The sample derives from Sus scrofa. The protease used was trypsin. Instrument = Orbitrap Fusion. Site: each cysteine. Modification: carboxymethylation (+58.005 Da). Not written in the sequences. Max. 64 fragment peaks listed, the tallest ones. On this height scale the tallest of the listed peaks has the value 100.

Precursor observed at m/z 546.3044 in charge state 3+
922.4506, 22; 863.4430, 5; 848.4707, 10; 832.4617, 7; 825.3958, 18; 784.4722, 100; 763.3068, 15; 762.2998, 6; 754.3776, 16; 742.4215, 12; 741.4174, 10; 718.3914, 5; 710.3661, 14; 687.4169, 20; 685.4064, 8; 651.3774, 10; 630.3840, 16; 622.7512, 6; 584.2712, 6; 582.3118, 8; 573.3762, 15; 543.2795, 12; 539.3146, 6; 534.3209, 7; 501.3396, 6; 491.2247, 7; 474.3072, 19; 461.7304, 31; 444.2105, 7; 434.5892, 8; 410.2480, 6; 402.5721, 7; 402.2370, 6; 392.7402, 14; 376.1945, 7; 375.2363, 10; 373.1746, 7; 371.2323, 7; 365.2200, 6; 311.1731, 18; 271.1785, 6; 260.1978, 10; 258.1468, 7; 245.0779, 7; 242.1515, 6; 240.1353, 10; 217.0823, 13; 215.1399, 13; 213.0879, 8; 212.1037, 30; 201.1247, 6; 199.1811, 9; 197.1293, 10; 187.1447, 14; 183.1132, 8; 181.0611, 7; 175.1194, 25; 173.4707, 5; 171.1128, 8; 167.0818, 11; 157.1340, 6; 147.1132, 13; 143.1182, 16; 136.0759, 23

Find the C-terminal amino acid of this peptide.
Arginine (R)

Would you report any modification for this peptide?
None.

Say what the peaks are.
- y1, 175.1194
- y3, 375.2363
- y4, 474.3072
- y5, 573.3762
- y6, 687.4169
- y7, 784.4722
- y7++, 392.7402
- b2, 171.1128
- b6, 543.2795
- b8, 754.3776
- y10-NH3++, 539.3146
- a2, 143.1182
- internal AVS-H2O, 240.1353
- internal AVS, 258.1468
- internal PNV, 311.1731
- internal VSAD, 373.1746

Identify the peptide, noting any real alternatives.
VAVSADPNVPNVVVTR (98%)

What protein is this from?
Rho GDP-dissociation inhibitor 1 (ARHGDIA, A0A8D1SFL6), residues 59 to 74 (shared; other genes: 1).

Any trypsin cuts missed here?
None.